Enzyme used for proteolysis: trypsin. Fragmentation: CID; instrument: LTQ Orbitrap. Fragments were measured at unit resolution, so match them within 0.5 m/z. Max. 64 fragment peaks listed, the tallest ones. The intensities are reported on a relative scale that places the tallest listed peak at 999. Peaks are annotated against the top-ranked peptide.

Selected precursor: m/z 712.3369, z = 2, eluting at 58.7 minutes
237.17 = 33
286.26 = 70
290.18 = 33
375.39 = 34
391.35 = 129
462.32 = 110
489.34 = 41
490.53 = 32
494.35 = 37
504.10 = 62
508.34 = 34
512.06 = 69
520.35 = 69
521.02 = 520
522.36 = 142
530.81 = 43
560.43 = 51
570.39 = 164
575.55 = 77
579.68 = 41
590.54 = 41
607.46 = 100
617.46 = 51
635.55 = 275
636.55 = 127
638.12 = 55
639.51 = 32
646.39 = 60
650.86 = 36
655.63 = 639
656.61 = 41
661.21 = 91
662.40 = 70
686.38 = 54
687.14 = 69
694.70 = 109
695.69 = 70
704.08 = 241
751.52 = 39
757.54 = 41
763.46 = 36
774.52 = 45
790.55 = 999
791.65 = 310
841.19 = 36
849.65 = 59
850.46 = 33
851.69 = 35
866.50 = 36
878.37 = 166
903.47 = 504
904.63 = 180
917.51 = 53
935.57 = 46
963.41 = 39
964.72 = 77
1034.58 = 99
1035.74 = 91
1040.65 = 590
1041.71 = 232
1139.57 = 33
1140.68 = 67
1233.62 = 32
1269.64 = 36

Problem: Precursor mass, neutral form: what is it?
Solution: It comes to 1422.659 Da, via (m/z − 1.00728) × 2.

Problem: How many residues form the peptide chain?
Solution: Residues: 12.

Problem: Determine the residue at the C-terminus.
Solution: K, lysine.

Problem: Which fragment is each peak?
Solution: [(489.34, "y(4)"), (560.43, "y(5)"), (655.63, "y(11)(2+)"), (661.21, "y(6)"), (763.46, "b(6)"), (774.52, "y(7)"), (917.51, "b(8)-18"), (935.57, "b(8)")]

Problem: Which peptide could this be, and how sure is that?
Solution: NMEQFLTANNNK (high)

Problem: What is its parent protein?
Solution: D-xylose-binding periplasmic protein (xylF, A0A8G2IXZ0, Rhizobium leguminosarum), residues 199 to 210.

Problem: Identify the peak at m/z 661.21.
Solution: The m/z 661.21 peak is y(6), meaning the last 6 residues (TANNNK), charge 1+.

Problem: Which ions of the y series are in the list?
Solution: y4, y5, y6, y7 and y11.